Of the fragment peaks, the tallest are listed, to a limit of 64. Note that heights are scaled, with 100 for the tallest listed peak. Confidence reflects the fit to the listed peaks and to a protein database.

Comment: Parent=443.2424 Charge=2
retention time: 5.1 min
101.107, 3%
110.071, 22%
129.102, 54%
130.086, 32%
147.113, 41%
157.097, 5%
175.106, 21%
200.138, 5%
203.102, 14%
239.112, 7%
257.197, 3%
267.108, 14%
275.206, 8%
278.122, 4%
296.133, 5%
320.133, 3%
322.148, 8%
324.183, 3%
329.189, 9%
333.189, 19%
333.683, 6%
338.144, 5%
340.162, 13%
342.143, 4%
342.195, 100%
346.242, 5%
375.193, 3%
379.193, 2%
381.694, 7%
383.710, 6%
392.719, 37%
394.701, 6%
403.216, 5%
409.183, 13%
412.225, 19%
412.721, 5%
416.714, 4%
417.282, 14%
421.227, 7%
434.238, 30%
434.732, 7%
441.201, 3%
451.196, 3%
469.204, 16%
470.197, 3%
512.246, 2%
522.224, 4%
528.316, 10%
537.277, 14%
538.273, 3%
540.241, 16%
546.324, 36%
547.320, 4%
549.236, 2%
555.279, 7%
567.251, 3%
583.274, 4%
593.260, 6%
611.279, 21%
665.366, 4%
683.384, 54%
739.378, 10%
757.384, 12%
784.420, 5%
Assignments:
- 147.113: y1 +K
- 275.206: y2 +K
- 346.242: y3 +A
- 417.282: y4 +A
- 546.324: y5 +E
- 683.384: y6 +H
- 342.195: y6(2+)
- 392.719: y7(2+) +T
- 203.102: b2 +TT
- 340.162: b3 +H
- 469.204: b4 +E
- 540.241: b5 +A
- 611.279: b6 +A
- 739.378: b7 +K
- 129.102: y1-18
- 130.086: y1-17
- 257.197: y2-18
- 528.316: y5-18
- 665.366: y6-18
- 333.189: y6-18(2+)
- 333.683: y6-17(2+)
- 383.710: y7-18(2+)
- 322.148: b3-18
- 451.196: b4-18
- 175.106: a2
- 512.246: a5
- 434.238: precursor-18(2+)
- 434.732: precursor-17(2+)
- 200.138: int(AK)
- 239.112: int(TH)
- 267.108: int(HE)
- 320.133: int(HEA-18)
- 338.144: int(HEA)
- 409.183: int(HEAA)
- 101.107: K immonium
- 110.071: H immonium
Best candidate: TTHEAAKK
ID confidence: 0.99
Chemical formula: C37H64N12O13
Theoretical neutral mass: 884.4716 Da
Explained intensity: 81%
Bond coverage: 7 of 7
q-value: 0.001
From protein: Phosphoenolpyruvate carboxykinase [GTP] (pckG, B2URF0)
Residues: 3-10
Precursor neutral mass: 884.470 Da
Residues whose order the peaks leave open: none

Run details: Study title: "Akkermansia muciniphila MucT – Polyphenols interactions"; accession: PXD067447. Species: Akkermansia muciniphila ATCC BAA-835. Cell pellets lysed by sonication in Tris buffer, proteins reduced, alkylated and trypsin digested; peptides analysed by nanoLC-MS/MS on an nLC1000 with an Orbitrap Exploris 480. Conditions of this sample: strain: MucT (ATCC BAA-835); material: cells; medium: basal medium; treatment: vehicle control; time: 21 h. For digestion, trypsin was used. Instrument used: Orbitrap Exploris 480. Fragmentation used: HCD.